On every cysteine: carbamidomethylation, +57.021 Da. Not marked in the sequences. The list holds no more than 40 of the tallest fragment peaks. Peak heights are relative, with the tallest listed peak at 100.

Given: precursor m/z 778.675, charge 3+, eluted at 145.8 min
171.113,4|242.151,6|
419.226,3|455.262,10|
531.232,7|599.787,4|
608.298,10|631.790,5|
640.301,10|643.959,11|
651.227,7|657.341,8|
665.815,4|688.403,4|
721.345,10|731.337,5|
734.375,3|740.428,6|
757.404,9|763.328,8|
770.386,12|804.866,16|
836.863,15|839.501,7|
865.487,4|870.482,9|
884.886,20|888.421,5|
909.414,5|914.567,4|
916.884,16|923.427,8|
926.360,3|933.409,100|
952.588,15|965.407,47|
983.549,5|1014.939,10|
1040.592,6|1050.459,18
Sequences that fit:
* AVAYPCFMDQFPADM(ox)RGEGR [fairly high]
Molecular formula: C100H148N28O31S3; Theoretical neutral mass: 2333.0027 Da; Cleavages seen: 8 of 19; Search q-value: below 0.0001; Species: Toxoplasma gondii; Observed mass: 2333.003 Da
Ions assigned: b2+ (171.113) | b3+ (242.151) | y11-CH4SO++ (608.298) | y11-NH3++ (631.790) | y11++ (640.301) | internal PCFMD (651.227) | y6-CH4SO+ (657.341) | y6+ (721.345) | y13-CH4SO++ (731.337) | y13++ (763.328) | y14-CH4SO++ (804.866) | y14++ (836.863) | y15-CH4SO++ (884.886) | y15++ (916.884) | y16-CH4SO++ (933.409) | y16++ (965.407)
Probably mixed in: EVCTIIVSVVPNPK (2+), giving y4+ (455.262) | y7+ (740.428) | y8+ (839.501) | y9+ (952.588)

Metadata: The study covers Homo sapiens and Toxoplasma gondii RH. Sample conditions: strain: RH AP2XII-1 mAID / AP2XI-2 mAID; material: infected human foreskin fibroblast cells; genotype: AP2XII-1 and AP2XI-2 conditional double knockdown (auxin-inducible degron); treatment: indole-3-acetic acid (AP2 depletion); time: 48 h; medium: DMEM with 10% fetal bovine serum. The digest was prepared with trypsin. Run on Q Exactive HF.